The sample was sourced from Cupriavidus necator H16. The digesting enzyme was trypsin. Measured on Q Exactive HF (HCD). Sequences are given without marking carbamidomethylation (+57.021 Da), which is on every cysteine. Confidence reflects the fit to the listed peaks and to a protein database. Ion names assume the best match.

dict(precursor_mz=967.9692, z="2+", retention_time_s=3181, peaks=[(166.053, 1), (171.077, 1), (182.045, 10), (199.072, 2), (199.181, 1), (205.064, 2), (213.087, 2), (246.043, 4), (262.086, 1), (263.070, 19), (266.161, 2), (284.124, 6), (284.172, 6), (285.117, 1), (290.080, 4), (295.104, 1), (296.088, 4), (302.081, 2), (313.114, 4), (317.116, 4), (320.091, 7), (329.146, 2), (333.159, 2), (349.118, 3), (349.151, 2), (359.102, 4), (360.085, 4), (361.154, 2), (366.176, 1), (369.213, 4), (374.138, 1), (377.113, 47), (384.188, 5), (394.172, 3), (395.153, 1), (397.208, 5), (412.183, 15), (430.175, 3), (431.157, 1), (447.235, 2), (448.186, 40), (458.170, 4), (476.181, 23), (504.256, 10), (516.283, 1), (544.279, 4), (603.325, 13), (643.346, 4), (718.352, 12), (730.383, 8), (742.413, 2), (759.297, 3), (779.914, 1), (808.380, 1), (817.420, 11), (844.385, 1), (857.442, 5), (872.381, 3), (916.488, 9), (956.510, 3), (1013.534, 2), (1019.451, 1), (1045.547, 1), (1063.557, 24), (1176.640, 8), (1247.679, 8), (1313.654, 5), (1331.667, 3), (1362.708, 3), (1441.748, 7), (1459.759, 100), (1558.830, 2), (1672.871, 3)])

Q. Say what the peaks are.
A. 284.17 y2, 447.24 y3, 504.26 y4, 603.33 y5, 718.35 y6, 817.42 y7, 916.49 y8, 1063.56 y9, 1176.64 y10, 1247.68 y11, 1362.71 y12, 1459.76 y13, 730.38 y13++, 1558.83 y14, 779.91 y14++, 1672.87 y16, 263.07 b2, 320.09 b3, 377.11 b4, 476.18 b5, 759.30 b8, 872.38 b9, 1019.45 b10, 266.16 y2-H2O, 1045.55 y9-H2O, 1441.75 y13-H2O, 199.07 b2-CH4SO, 302.08 b3-H2O, 313.11 b4-CH4SO, 359.10 b4-H2O, 412.18 b5-CH4SO, 458.17 b5-H2O, 808.38 b9-CH4SO, 349.12 a4, 448.19 a5, 844.39 a9, 205.06 internal M[Oxidation]G, 213.09 internal PD, 262.09 internal M[Oxidation]GG, 284.12 internal PDA, 361.15 internal M[Oxidation]GGV, 397.21 internal PDAI, 544.28 internal PDAIF, 643.35 internal PDAIFV

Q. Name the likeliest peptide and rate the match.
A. DM[Oxidation]GGVPDAIFVVDVGYHK (high)